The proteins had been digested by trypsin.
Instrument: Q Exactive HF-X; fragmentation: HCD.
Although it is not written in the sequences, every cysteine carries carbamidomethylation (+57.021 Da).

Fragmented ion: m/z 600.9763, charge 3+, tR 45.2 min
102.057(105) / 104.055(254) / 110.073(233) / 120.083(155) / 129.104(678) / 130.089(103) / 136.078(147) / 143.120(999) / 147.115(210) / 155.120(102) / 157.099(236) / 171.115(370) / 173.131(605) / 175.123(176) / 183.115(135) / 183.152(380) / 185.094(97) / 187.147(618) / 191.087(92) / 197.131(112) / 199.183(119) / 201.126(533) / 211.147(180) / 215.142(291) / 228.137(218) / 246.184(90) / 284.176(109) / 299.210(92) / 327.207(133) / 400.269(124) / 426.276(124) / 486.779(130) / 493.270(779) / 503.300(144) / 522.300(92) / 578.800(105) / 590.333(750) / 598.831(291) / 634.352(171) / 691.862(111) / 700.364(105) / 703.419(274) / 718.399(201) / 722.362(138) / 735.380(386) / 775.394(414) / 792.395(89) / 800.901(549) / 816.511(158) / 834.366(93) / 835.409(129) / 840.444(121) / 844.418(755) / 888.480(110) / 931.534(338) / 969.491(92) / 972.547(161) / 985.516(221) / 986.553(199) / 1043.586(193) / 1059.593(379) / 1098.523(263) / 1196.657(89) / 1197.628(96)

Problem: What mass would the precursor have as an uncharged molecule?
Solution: Multiplying (m/z − 1.00728) by 3 gives a neutral mass of 1799.907 Da.

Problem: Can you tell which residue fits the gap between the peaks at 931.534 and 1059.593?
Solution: Difference 128.059, in line with glutamine (Q) (residue mass 128.059).

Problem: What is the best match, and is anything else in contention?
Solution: LSMSDAHQDLISSQLR
Certainty: very high

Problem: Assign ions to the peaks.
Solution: 175.123 -> y1 | 503.300 -> y4 | 590.333 -> y5 | 703.419 -> y6 | 816.511 -> y7 | 931.534 -> y8 | 1059.593 -> y9 | 1196.657 -> y10 | 598.831 -> y10++ | 634.352 -> y11++ | 691.862 -> y12++ | 735.380 -> y13++ | 800.901 -> y14++ | 844.418 -> y15++ | 201.126 -> b2 | 792.395 -> y14-NH3++ | 835.409 -> y15-H2O++ | 183.115 -> b2-H2O | 173.131 -> a2 | 104.055 -> M immonium | 110.073 -> H immonium

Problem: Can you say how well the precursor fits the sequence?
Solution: The calculated m/z is 600.9685, so the error is +13.0 ppm.

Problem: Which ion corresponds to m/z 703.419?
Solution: The ion y6 gives the peak at m/z 703.419; it corresponds to the last 6 residues (ISSQLR), charge 1+.